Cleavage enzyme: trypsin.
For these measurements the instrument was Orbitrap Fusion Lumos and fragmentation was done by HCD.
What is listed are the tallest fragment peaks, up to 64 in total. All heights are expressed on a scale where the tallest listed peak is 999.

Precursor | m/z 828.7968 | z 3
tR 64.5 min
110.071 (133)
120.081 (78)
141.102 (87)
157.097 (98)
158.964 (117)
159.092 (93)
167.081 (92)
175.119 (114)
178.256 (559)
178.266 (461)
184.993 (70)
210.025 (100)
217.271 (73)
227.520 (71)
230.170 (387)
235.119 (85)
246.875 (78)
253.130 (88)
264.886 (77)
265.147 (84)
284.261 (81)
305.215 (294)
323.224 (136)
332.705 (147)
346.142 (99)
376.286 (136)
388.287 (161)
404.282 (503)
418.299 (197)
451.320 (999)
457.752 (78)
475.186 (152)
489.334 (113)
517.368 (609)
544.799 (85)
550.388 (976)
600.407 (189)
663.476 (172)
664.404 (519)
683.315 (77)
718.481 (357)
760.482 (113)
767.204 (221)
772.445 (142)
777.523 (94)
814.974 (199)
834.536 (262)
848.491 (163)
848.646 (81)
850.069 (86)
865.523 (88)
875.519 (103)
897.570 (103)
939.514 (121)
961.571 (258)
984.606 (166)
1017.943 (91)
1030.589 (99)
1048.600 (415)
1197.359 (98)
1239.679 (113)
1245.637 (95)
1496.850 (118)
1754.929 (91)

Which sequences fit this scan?
1) [+304.2071]-VLM[+15.9949]PSLSPTM[+15.9949]EQGNIVK[+304.2071]: very high, 99%

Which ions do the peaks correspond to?
305.22	cleaved tag
346.14	int(PTM[+15.9949])
376.29	a(1)
404.28	b(1)
451.32	y(1)
475.19	int(PTM[+15.9949]E)
517.37	b(2)
550.39	y(2)
600.41	b(3)-CH4SO
663.48	y(3)
664.40	b(3)
760.48	y(4)-NH3
777.52	y(4)
834.54	y(5)
848.49	b(5)
897.57	b(6)-CH4SO
961.57	b(6)
984.61	b(7)-CH4SO
1030.59	b(7)-H2O
1048.60	b(7)